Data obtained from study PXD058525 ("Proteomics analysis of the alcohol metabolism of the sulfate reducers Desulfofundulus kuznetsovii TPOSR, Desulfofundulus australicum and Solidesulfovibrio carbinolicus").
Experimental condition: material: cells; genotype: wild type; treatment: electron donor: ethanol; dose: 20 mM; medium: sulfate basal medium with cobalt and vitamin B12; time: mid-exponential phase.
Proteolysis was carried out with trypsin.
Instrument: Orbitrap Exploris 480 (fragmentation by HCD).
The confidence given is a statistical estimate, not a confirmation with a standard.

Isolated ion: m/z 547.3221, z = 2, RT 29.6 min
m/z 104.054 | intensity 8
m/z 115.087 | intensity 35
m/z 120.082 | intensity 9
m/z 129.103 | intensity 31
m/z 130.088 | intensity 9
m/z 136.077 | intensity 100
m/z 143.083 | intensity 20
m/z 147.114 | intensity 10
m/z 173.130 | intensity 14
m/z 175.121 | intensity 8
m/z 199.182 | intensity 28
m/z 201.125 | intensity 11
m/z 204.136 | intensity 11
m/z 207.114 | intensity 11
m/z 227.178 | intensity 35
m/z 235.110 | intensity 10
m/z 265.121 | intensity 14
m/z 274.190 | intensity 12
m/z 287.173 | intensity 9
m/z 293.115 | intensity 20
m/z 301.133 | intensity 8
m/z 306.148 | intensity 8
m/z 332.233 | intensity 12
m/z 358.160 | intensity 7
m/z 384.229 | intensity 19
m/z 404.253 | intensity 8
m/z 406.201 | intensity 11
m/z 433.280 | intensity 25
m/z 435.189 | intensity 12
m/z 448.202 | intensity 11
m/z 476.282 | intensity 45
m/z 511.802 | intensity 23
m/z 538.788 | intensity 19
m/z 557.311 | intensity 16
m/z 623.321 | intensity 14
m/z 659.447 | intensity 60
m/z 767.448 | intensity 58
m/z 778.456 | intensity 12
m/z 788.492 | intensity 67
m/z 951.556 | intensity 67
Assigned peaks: 115.087: a2+, 129.103: y1-H2O+, 130.088: y1-NH3+, 136.077: Imm-Y, 143.083: b2+, 147.114: y1+, 199.182: int(LL-CO), 207.114: int(AY-CO), 227.178: int(LL), 235.110: int(AY), 265.121: int(YE-CO), 287.173: int(TGK), 293.115: int(YE), 306.148: b3+, 332.233: y3+, 406.201: int(YEL), 433.280: y4+, 435.189: b4+, 476.282: y8++, 511.802: y9++, 659.447: y6+, 788.492: y7+, 951.556: y8+
Peptide: AAYELLTGKK
Est. probability: 99%
Chemical formula: C50H84N12O15; Calculated monoisotopic mass: 1092.6179 Da; Error: +10.7 ppm; Bonds covered: 7 of 9; Observed mass: 1092.630 Da; Termini: one end was not made by the enzyme; Order taken from the database: G8-K9